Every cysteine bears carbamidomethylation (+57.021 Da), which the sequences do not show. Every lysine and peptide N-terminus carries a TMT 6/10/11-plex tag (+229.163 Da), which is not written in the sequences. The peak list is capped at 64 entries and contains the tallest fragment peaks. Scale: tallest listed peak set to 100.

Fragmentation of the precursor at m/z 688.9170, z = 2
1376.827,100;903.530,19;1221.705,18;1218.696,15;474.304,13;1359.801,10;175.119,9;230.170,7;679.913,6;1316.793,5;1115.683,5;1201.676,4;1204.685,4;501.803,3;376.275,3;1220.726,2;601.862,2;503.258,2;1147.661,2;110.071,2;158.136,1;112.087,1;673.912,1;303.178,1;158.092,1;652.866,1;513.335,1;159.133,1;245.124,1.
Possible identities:
- SKNDVLSR, confident
Intensity explained: 69%; Source protein: Rab11 family-interacting protein 1 (RAB11FIP1, Q6WKZ4); Taxon: Homo sapiens; Neutral mass: 1375.819 Da; Order not shown by the fragments: S1-D4
Explained peaks: 175.119 (y1), 474.304 (y4), 903.530 (b4), 501.803 (b5++), 1115.683 (b6), 601.862 (b7++), 158.092 (y1-NH3), 245.124 (y2-NH3), 679.913 (precursor-H2O++), 1376.827 (precursor), 112.087 (imm(R-NH3)), 230.170 (intact tag)

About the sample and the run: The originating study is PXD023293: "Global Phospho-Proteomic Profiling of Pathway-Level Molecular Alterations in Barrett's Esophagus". The sample was obtained from Homo sapiens. The sample: material: esophageal biopsy; multiplexed: Barrett's esophagus, paired adjacent normal and non-Barrett's control biopsies. Enzyme used for proteolysis: trypsin. Data were collected on Q Exactive HF-X. Multiply charged fragments may be listed at their singly charged m/z, since the data were charge-deconvoluted.